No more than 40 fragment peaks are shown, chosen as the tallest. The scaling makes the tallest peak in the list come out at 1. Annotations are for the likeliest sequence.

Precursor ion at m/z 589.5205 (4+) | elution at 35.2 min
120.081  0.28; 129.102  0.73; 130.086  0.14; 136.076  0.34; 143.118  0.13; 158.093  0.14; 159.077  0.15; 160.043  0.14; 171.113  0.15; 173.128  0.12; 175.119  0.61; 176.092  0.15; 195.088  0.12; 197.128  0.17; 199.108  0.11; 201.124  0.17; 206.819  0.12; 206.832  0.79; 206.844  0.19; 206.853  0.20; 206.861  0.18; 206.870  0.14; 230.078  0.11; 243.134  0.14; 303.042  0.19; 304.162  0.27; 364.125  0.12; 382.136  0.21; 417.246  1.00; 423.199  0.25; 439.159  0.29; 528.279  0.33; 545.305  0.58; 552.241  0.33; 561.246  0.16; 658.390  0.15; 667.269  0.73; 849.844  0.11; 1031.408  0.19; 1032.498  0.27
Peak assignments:
136.076	immonium Y
143.118	internal GI-CO
158.093	y1-NH3
159.077	internal TG
171.113	internal GI
175.119	y1
195.088	internal HG
199.108	internal PT
243.134	internal LE
304.162	y2
364.125	b3-H2O
382.136	b3
417.246	y3
423.199	internal HGID
439.159	b4
528.279	y4-NH3
545.305	y4
552.241	b5
658.390	y5
667.269	b6
1032.498	y9
Leading candidate: DEHGIDPTGTYHGDSDLQLER, probability 99%
Modifications: none; Matched intensity: 60%; Peptide ends: one end was not made by the enzyme; Residues the ladder does not order: D1-H3, P7-H12, G13-D16

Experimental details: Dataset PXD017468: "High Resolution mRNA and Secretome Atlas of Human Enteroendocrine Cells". The sample derives from Homo sapiens. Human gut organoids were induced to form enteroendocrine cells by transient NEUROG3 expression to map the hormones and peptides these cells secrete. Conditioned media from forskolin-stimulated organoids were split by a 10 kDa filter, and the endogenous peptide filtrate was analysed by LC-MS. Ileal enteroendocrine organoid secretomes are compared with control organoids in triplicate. Recorded for this sample: material: organoid conditioned medium; treatment: forskolin; dose: 10 µM; time: 24 h secretion after 5 days differentiation; extract: 10 kDa filtrate, endogenous peptides. The proteins underwent trypsin digestion. Instrument: Q Exactive HF; fragmentation: HCD.